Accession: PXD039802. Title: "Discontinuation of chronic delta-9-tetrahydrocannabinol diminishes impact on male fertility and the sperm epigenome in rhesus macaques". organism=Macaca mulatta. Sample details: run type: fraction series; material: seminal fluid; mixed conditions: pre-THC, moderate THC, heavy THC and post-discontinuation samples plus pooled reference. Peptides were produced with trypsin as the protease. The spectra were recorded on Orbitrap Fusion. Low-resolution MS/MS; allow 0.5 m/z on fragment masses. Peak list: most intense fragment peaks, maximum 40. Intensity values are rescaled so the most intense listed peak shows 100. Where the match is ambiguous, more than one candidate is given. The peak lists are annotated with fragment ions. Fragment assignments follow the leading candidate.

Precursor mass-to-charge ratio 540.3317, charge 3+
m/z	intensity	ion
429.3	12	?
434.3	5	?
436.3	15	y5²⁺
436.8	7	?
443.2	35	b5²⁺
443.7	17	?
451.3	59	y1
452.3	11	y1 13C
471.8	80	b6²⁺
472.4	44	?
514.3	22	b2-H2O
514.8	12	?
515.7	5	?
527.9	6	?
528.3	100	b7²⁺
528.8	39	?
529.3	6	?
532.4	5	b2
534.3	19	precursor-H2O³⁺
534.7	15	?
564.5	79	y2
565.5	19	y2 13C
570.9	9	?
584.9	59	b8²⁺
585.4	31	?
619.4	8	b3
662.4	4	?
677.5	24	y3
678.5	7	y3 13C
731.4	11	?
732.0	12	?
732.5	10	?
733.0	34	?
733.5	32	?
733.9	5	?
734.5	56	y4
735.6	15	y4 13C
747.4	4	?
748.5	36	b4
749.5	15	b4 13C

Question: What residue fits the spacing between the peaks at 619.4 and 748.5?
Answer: Delta = 129.1; match: glutamate (E) (residue mass 129.0).

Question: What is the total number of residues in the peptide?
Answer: It has 9 residues.

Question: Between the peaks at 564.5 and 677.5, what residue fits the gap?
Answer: They sit 113.0 apart, and that matches leucine or isoleucine (L/I) (residue mass 113.1).

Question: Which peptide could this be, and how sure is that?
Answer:
#1 (+304.21)-NLSEHGLLK(+304.21) | 0.99

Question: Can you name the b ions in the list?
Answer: b2, b3, b4, b5, b6, b7 and b8.

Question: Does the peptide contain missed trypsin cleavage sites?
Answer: Missed cleavages: none.